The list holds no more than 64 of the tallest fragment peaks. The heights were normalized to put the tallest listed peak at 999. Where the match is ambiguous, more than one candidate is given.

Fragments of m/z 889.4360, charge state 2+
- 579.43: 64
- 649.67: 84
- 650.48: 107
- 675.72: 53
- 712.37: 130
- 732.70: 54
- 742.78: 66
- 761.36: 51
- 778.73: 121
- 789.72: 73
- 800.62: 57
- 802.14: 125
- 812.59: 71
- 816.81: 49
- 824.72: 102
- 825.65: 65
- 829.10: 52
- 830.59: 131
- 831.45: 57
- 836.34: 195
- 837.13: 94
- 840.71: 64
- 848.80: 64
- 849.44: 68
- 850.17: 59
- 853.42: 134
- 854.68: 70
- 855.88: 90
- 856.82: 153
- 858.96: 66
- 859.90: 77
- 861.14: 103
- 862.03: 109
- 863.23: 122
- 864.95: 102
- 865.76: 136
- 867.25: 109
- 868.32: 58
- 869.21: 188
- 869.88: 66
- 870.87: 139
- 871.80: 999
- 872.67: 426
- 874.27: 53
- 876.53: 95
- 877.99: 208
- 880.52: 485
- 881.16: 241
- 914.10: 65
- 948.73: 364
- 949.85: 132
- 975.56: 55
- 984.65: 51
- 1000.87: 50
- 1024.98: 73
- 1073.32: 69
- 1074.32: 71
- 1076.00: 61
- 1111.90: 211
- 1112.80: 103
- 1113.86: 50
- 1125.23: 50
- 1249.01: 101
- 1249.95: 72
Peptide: EANNTHYGLQAGVFTR (confidence 0.99)
PTMs: none
Calculated mass: 1776.8543 Da
Precursor mass error: +1.7 ppm
Backbone bonds with an ion: 5 of 15
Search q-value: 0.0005
Neutral mass: 1776.857 Da
Order not shown by the fragments: E1-T5, G8-L9, Q10-A11, G12-R16
Peaks accounted for: parent-18^2+ = 880.52, y9 = 948.73, y10 = 1111.90, y9 13C = 949.85, b7 = 830.59, y7 = 778.73, y6 or b6-17 = 650.48, y10 13C = 1112.80, y11 = 1249.01, b6-18 = 649.67, y11 13C = 1249.95, b7-18 = 812.59, y5 = 579.43, b7 13C = 831.45

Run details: Organism(s): Selaginella moellendorffii. Peptides were generated by digestion with trypsin. The measurements were made on Orbitrap Fusion Lumos. Fragment m/z values are accurate only to about 0.5.